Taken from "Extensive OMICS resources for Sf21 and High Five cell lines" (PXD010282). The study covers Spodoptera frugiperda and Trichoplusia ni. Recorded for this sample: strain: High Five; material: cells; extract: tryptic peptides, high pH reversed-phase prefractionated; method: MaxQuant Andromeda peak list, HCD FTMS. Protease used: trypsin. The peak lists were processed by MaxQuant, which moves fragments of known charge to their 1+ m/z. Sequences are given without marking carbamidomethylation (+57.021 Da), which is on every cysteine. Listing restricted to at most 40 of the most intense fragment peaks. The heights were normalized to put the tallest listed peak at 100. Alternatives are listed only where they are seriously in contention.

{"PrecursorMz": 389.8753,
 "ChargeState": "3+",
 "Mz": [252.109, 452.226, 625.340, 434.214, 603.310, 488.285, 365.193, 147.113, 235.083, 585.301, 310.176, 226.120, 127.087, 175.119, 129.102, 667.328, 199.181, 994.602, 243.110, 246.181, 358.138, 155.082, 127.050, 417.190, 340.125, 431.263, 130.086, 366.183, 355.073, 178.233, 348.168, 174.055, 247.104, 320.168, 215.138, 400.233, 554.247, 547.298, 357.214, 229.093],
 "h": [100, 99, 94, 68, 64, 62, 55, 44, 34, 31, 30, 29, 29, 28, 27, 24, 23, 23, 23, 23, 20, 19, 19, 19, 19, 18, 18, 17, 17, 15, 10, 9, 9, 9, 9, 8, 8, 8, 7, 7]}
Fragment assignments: 129.102 y1-H2O | 130.086 y1-NH3 | 147.113 y1 | 235.083 b2-NH3 | 243.110 GGQ internal | 246.181 y2 | 252.109 b2 | 348.168 b3-NH3 | 357.214 y3-NH3 | 358.138 DGGQ internal | 365.193 b3 | 431.263 y4 | 434.214 b4-H2O | 452.226 b4 | 488.285 y5 | 547.298 b5-H2O | 585.301 y6-H2O | 603.310 y6
Best match: NHLSIDGGQVK - high, 99%
Calculated monoisotopic mass: 1166.6044 Da | Precursor error: -0.3 ppm | Matched intensity: 60% | Cleavages seen: 8 of 10 | Species: Trichoplusia ni | Precursor neutral mass: 1166.604 Da